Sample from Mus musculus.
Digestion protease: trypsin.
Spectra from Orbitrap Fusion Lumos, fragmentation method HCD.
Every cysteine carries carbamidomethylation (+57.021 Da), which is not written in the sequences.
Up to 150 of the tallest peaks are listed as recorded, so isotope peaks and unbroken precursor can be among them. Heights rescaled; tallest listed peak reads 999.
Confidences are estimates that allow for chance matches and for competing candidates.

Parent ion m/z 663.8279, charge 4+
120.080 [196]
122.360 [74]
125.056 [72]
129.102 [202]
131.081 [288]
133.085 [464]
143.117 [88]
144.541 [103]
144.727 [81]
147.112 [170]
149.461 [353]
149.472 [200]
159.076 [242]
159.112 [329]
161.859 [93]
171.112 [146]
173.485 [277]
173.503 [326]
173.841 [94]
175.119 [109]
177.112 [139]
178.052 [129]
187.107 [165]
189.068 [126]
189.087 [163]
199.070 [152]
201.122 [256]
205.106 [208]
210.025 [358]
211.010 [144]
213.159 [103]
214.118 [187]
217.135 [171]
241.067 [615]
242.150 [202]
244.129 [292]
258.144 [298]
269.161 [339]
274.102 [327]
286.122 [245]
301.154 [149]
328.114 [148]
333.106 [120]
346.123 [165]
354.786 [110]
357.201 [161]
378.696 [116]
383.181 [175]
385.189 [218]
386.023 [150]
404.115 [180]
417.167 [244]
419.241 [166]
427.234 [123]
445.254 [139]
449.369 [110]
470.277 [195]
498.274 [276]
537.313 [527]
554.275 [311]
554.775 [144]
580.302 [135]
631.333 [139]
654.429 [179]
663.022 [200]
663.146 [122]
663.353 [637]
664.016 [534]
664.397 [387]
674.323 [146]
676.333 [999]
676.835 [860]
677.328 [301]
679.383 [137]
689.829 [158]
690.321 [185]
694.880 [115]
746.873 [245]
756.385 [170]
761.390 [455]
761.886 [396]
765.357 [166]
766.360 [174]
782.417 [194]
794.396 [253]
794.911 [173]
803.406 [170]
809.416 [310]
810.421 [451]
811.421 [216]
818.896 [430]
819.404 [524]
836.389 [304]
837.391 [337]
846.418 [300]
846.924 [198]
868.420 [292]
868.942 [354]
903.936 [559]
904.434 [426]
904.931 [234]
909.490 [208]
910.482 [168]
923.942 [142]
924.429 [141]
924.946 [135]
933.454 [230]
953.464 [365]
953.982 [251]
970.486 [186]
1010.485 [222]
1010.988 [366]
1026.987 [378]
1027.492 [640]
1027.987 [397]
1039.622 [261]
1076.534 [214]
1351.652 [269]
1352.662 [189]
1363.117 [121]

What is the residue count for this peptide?
Residues: 25.

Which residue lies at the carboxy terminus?
R = arginine.

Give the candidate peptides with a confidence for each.
SGVSGIVGMEVDGLPFHDVHAEMIR (99%)

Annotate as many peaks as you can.
120.080 → F immonium
175.119 → y1
244.129 → b3
258.144 → internal SGI
301.154 → y5-H2O++
378.696 → y6++
419.241 → y3
554.275 → y9++
554.775 → y9++ isotope
676.333 → y11++
676.835 → y11++ isotope
756.385 → y6
761.390 → y13++
761.886 → y13++ isotope
818.896 → y14++
819.404 → y14++ isotope
868.420 → y15++
923.942 → y16-H2O++
924.429 → y16-NH3++
953.464 → y8-NH3
970.486 → y8
1026.987 → y18++
1027.492 → y18++ isotope
1027.987 → y18++ 2nd isotope
1076.534 → y19++
1351.652 → y11
1352.662 → y11 isotope

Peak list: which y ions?
y1, y3, y6, y8, y9, y11, y13, y14, y15, y18 and y19.

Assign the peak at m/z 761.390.
m/z 761.390 corresponds to y13++, i.e. the last 13 residues (GLPFHDVHAEMIR), charge 2+.